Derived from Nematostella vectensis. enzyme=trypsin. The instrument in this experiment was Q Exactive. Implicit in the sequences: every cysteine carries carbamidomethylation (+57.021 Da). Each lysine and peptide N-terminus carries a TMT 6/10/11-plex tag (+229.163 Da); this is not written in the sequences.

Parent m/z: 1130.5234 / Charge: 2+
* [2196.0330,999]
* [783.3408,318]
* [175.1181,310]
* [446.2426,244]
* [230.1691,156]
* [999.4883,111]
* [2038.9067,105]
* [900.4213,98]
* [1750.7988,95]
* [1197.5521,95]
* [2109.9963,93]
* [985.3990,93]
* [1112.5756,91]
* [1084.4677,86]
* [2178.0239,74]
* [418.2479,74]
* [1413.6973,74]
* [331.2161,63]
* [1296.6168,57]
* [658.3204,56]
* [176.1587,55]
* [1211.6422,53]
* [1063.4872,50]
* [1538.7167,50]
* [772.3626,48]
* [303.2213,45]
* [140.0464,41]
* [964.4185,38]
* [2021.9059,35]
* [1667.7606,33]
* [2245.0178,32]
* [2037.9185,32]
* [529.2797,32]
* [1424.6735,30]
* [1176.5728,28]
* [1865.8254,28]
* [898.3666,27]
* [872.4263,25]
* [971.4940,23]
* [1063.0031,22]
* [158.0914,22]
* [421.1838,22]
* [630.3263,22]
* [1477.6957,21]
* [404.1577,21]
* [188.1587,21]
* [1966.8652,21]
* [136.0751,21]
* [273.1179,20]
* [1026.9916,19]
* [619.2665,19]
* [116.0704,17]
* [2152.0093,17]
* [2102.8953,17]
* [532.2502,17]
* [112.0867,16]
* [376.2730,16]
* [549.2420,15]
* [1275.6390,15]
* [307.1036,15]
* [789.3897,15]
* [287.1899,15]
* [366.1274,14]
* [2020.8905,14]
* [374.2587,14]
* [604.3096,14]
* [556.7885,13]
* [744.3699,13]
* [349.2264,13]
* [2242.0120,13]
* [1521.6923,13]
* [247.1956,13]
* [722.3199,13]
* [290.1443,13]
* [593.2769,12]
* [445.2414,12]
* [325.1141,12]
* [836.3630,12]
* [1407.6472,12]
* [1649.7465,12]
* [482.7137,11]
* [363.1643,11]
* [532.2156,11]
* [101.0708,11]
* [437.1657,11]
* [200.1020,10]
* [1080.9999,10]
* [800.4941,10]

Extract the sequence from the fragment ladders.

The precursor m/z of 1130.5234 at charge 2+ translates to a neutral mass of 2259.032 Da.

Starting from water plus a proton (19.018), the y series reads from the C-terminus:
y1 175.1181: +156.1003 = R
y2 290.1443: +115.0262 = D
y3 421.1838: +131.0395 = M
y4 549.2420: +128.0582 = Q
y6 783.3408: +234.0988 = perhaps A + Y, or F + S, or H + P (order unknown)
y7 898.3666: +115.0258 = D
y8 985.3990: +87.0324 = S
y9 1084.4677: +99.0687 = V
y10 1197.5521: +113.0844 = L/I
y11 1296.6168: +99.0647 = V
y12 1424.6735: +128.0567 = Q
y13 1538.7167: +114.0432 = N
y14 1667.7606: +129.0439 = E
Spacing between the final y ion and MH+: 592.28 = a gap, not read here

For the b series, read from the N-terminus and start from a proton (1.007):
b1 331.2161: +330.2088 = T with the terminal +229.16
b2 446.2426: +115.0265 = D
b3 593.2769: +147.0343 = M(+15.99)
b4 722.3199: +129.0430 = E
b5 836.3630: +114.0431 = N
b6 964.4185: +128.0555 = Q
b7 1063.4872: +99.0687 = V
b8 1176.5728: +113.0856 = L/I
b9 1275.6390: +99.0662 = V
b11 1477.6957: +202.0567 = perhaps D + S (order unknown)

That gives TDM[Oxidation]ENQVLVSD{234.0988}QMDR; these steps do not settle the rest. Leu and Ile weigh the same, so both are written L.

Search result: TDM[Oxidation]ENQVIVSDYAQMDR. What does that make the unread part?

- YA: calculated 234.100, observed 234.0988
Its calculated mass is 2259.035 Da, and the precursor gives 2259.032.

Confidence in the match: near certain
Fragment ions: 101.07 [Q immonium] | 112.09 [R-NH3 immonium] | 136.08 [Y immonium] | 158.09 [y1-NH3] | 175.12 [y1] | 230.17 [intact tag] | 273.12 [y2-NH3] | 290.14 [y2] | 303.22 [a1] | 331.22 [b1] | 363.16 [int YAQ] | 366.13 [int SDY] | 404.16 [y3-NH3] | 418.25 [a2] | 421.18 [y3] | 437.17 [int SDYA] | 446.24 [b2] | 529.28 [b3-CH4SO] | 532.22 [y4-NH3] | 549.24 [y4] | 593.28 [b3] | 658.32 [b4-CH4SO] | 722.32 [b4] | 772.36 [b5-CH4SO] | 783.34 [y6] | 836.36 [b5] | 898.37 [y7] | 900.42 [b6-CH4SO] | 964.42 [b6] | 985.40 [y8] | 999.49 [b7-CH4SO] | 1063.49 [b7] | 1084.47 [y9] | 1112.58 [b8-CH4SO] | 1176.57 [b8] | 1197.55 [y10] | 1211.64 [b9-CH4SO] | 1275.64 [b9] | 1296.62 [y11] | 1407.65 [y12-NH3] | 1413.70 [b11-CH4SO] | 1424.67 [y12] | 1477.70 [b11] | 1521.69 [y13-NH3] | 1538.72 [y13] | 1649.75 [y14-H2O] | 1667.76 [y14] | 1750.80 [y15-CH4SO] | 1865.83 [y16-CH4SO]